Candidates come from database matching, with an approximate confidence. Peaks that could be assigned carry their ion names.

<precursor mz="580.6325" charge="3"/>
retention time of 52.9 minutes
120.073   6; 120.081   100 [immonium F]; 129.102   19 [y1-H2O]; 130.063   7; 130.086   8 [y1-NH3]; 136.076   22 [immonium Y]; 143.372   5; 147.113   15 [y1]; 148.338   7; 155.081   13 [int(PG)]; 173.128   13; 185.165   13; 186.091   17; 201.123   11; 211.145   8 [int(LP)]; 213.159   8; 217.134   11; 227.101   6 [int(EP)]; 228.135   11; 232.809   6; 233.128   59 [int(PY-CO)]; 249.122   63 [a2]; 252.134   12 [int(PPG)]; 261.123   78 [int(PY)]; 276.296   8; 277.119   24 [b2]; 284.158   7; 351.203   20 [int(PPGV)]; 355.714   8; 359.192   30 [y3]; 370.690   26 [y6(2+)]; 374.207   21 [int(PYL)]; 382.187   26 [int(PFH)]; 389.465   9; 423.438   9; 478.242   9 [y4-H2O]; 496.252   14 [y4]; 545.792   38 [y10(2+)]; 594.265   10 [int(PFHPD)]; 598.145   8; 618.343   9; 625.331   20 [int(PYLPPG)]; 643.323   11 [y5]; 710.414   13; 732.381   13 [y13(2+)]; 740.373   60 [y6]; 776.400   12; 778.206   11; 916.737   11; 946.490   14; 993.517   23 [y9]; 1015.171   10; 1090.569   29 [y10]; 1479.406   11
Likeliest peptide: FEPYLPPGVPFHPDK
Reliability: 0.99
Mods: none
Chemical formula: C86H118N18O21
Calculated mass: 1738.8719 Da
Error: +2.2 ppm
Explained intensity: 76%
Backbone bonds with an ion: 8 of 14
Species: Diaphorina citri
Precursor neutral mass: 1738.876 Da
Stretches of unproven order: F1-E2, P3-L5, P7-V9, P13-D14

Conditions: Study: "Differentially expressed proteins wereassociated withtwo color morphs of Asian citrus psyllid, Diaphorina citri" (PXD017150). Material from Diaphorina citri was analysed. The proteins were cleaved with trypsin. The spectra were recorded on Q Exactive.